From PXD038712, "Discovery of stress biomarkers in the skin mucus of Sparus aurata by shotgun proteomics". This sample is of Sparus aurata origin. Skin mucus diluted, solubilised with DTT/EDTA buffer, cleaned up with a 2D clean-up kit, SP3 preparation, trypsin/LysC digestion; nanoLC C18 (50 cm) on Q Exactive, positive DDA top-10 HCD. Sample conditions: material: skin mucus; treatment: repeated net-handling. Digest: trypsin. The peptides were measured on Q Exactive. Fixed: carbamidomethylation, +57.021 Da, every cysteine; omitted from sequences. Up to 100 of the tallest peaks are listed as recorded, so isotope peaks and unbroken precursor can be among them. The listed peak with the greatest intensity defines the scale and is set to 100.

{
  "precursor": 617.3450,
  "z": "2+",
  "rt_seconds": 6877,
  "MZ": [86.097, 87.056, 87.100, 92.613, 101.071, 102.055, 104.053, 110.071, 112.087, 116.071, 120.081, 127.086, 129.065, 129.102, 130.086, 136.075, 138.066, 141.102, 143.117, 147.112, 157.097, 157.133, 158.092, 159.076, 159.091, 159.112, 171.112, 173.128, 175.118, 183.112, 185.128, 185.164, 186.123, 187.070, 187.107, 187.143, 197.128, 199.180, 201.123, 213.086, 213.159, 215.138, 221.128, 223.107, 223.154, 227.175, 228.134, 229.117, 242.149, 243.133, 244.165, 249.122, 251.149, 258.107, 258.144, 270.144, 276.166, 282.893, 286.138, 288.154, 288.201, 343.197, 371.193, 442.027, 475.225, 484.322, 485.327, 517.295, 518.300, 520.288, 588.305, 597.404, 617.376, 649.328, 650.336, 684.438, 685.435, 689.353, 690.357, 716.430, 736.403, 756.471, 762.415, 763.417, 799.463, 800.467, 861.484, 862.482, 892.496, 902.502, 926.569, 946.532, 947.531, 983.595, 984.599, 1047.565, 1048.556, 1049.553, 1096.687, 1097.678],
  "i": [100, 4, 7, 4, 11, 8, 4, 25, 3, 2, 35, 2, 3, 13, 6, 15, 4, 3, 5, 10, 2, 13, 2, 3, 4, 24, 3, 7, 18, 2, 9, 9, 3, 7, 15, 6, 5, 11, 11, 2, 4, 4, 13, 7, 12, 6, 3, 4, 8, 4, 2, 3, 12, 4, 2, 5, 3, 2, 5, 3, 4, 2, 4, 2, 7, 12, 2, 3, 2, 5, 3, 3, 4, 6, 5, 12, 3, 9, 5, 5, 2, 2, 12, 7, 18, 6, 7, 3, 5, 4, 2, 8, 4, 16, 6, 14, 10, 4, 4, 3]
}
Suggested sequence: SVTFDSLPVLR
Estimated confidence: firm
Competing matches: none close
Mods: none; Error: -0.8 ppm; Protein match: Ankyrin repeat domain 28 (ANKRD28, A0A671UMC1); Residues: 1016-1026; Protein's organism: Sparus aurata; Stretches of unproven order: S1-V2, P8-V9
Fragment annotation:
mz,ion
86.097,Imm-L/I
120.081,Imm-F
159.112,a2
175.118,y1
799.463,y7
187.107,b2
484.322,y4
684.438,y6
946.532,y8
87.100,Imm-L/I 13C
800.467,y7 13C
270.144,b3-18
947.531,y8 13C
288.201,y2
685.435,y6 13C
288.154,b3
597.404,y5
112.087,Imm-R-17
485.327,y4 13C
158.092,y1-17